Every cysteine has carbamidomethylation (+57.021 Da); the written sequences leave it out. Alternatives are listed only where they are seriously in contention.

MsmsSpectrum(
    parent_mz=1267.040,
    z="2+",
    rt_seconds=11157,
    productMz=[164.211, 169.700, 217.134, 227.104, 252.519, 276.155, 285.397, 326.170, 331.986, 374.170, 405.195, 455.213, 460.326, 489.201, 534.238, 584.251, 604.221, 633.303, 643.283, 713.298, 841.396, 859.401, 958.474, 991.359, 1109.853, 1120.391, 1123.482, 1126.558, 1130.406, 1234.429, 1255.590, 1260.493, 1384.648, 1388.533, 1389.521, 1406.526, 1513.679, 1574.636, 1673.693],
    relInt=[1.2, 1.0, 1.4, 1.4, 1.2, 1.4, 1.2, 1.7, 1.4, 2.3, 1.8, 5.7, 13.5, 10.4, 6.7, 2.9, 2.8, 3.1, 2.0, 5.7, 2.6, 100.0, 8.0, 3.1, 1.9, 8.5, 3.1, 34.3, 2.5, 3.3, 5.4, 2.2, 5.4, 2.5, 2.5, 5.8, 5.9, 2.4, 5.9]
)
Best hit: ATNPFEDDEEEEPAVPEVEEEK picked at isotope +1 (85%)
Intensity explained: 82%
Taxon: Homo sapiens
Stretches of unproven order: A1-N3, P4-E9, P13-A14, P16-E17, E21-K22
Annotation: y7 859.40; y10 1126.56; y8 958.47; y4 534.24; b15 1673.69; y13 1513.68; b12 1406.53; internal PEVEEE 713.30; internal PEVE 455.21; y11 1255.59; y12 1384.65; y5 633.30; y19++ 1123.48; internal PEVEE 584.25; internal PFEDD 604.22; y7-H2O 841.40; b12-NH3 1389.52; b12-H2O 1388.53; b10-H2O 1130.41; b14 1574.64; internal PFE 374.17; b6-NH3 643.28; y3 405.20; internal VPE 326.17; y2 276.16; internal EP 227.10

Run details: In terms of species, the sample is from Homo sapiens. Experimental condition: strain: U2OS; material: whole cell lysate; method: SILAC (light vs heavy arginine), Q Exactive Top10 DDA. The proteins underwent trypsin digestion. Fragmentation | HCD.